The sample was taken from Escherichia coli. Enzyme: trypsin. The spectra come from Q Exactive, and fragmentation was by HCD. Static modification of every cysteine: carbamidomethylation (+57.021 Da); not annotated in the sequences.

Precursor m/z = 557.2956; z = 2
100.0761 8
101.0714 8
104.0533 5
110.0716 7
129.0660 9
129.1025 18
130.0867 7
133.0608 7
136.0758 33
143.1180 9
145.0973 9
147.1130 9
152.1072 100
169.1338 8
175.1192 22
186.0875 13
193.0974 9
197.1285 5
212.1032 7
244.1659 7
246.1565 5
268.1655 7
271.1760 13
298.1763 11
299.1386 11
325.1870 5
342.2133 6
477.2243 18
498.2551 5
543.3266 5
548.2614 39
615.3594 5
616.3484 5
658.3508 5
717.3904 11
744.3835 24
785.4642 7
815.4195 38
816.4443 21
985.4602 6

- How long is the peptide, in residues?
  The peptide is 11 residues long.

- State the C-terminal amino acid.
  That is arginine (R).

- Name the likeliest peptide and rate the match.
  {"GAGLAK[Crotonyl]AGMNR": 0.99}

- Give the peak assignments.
  101.07 a2; 104.05 Imm-M; 129.07 b2; 175.12 y1; 186.09 b3; 325.19 K[Crotonyl]AG internal; 477.22 y4; 548.26 y5; 744.38 y6; 815.42 y7

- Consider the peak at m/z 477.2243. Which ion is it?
  m/z 477.2243 is y4: the last 4 residues (GMNR), charge 1+.